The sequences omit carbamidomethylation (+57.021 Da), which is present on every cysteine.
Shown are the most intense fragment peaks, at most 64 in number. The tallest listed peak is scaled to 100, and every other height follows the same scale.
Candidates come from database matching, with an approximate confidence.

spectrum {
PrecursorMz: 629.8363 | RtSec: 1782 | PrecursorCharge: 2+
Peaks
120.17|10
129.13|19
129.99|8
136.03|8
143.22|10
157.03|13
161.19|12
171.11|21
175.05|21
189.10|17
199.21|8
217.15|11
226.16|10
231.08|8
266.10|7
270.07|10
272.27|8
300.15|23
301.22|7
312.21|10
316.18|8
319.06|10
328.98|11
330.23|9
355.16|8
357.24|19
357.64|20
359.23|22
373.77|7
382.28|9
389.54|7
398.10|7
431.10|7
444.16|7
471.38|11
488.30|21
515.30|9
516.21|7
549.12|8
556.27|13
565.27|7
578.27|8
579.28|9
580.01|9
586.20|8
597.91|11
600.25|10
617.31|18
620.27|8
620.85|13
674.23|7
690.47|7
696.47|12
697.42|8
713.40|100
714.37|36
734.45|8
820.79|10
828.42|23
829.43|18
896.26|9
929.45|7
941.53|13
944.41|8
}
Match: TSELDPKEAIR
Est. probability: 0.99
PTMs: none
Elemental formula: C53H91N15O20
Calculated monoisotopic mass: 1257.6565 Da
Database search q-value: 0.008
Taxon: Chlamydomonas reinhardtii
Observed mass: 1257.658 Da
Assigned peaks: {"y1-H2O": 157.03, "b2-H2O": 171.11, "y1": 175.05, "b2": 189.10, "b3-H2O": 300.15, "y6²⁺": 357.24, "y3": 359.23, "b4": 431.10, "y4": 488.30, "y10²⁺": 579.28, "parent-H2O²⁺": 620.85, "y6": 713.40, "y6 13C": 714.37, "y7": 828.42, "y8": 941.53}

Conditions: The sample originates from Chlamydomonas reinhardtii. Affinity purification-mass spectrometry of Venus-3xFLAG-tagged chloroplast proteins in Chlamydomonas reinhardtii was used to map chloroplast protein-protein interactions. Each tagged bait line was purified twice from independently grown cultures, and co-purifying proteins were identified by LC-MS/MS. Digestion was done with trypsin. Note that the instrument was Orbitrap Fusion Lumos. Fragment tolerance: 0.5 m/z.